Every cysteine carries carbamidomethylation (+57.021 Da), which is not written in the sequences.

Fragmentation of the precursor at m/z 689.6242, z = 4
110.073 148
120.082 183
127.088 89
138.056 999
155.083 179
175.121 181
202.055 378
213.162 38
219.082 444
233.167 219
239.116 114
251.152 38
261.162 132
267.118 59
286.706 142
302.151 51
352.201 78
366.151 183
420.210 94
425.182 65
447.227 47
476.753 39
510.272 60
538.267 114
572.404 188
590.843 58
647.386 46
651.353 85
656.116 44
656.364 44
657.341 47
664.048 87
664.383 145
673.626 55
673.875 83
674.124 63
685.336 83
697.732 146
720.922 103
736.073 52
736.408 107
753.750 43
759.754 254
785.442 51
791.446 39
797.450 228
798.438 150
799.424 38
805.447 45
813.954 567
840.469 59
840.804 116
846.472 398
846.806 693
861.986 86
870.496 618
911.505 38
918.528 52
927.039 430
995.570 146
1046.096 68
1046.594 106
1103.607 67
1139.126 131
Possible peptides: {"AM[+15.9949]FLADTHLLGEFLGHWLDKLRR": "confident, 99%"}
Molecular formula: C127H195N35O32S
Mass error: +9.0 ppm
Explained intensity: 73%
Taxon: Homo sapiens
Measured neutral mass: 2754.468 Da
Residues the ladder does not order: A1-M2, G15-D19, K20-R22
Fragment ions: {"imm. H": 110.073, "imm. F": 120.082, "b2-CH4SO": 155.083, "y1": 175.121, "b2": 219.082, "internal FL-CO": 233.167, "internal TH": 239.116, "internal HL": 251.152, "internal FL": 261.162, "y4^2": 286.706, "b3-CH4SO": 302.151, "internal THL": 352.201, "b3": 366.151, "internal ADTH": 425.182, "internal FLAD": 447.227, "y4": 572.404, "y9^2": 590.843, "y10^2": 647.386, "y16^3": 664.048, "y16^3 iso1": 664.383, "prec-CH4SO^4": 673.626, "prec-CH4SO^4 iso1": 673.875, "prec-CH4SO^4 iso2": 674.124, "y17^3": 697.732, "y11^2": 720.922, "y18^3": 736.073, "y18^3 iso1": 736.408, "y19^3": 759.754, "y12^2": 785.442, "y20^3": 797.450, "y13-NH3^2": 805.447, "y13^2": 813.954, "y21^3": 846.472, "y21^3 iso1": 846.806, "y14-NH3^2": 861.986, "y14^2": 870.496, "y15-NH3^2": 918.528, "y15^2": 927.039, "y16^2": 995.570, "y17^2": 1046.096, "y17^2 iso1": 1046.594, "y18^2": 1103.607, "y19^2": 1139.126}

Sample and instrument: The sample is from Homo sapiens. Proteolysis was carried out with trypsin. Which fragmentation method? HCD.